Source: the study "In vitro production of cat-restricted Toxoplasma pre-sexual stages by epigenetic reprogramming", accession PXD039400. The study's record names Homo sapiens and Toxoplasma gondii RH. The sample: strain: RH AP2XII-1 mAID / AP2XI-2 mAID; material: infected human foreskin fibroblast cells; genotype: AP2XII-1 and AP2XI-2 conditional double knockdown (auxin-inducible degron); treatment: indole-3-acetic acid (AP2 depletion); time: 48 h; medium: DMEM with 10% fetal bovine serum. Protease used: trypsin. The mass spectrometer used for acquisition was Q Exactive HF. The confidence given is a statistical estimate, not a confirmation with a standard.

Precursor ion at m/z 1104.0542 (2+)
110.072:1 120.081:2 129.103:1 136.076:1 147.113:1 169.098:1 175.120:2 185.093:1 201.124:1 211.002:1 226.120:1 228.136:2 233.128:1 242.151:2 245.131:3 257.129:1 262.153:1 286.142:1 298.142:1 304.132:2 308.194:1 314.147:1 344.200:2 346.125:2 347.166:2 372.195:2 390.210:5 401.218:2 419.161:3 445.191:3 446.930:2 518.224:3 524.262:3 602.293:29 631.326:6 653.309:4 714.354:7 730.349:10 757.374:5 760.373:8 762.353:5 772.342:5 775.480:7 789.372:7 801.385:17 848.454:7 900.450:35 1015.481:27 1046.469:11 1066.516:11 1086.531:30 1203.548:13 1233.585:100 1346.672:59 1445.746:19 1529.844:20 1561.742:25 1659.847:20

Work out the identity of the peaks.
175.12,y(1) +R
262.15,y(2) +S
390.21,y(3) +Q
602.29,y(5) +PD
730.35,y(6) +Q
801.39,y(7) +A
900.45,y(8) +V
1015.48,y(9) +D
1086.53,y(10) +A
1233.59,y(11) +F
1346.67,y(12) +I
1445.75,y(13) +V
1659.85,y(15) +VD
245.13,b(2) +ML
344.20,b(3) +V
401.22,b(4) +G
762.35,b(7) +M[Oxidation]VD
372.20,y(3)-H2O
714.35,y(13)-H2O++
226.12,QP internal
286.14,ADV internal
304.13,VGM[Oxidation] internal
419.16,GM[Oxidation]VD internal
120.08,Imm-F

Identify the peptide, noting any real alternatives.
MLVGM[Oxidation]VDVIFADVAQPDQSR
Confidence in the match: 0.99

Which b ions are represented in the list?
b2, b3, b4 and b7.

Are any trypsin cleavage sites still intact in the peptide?
The peptide contains none.

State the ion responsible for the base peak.
m/z 1233.585 is labelled y(11), which refers to the last 11 residues (FADVAQPDQSR), charge 1+.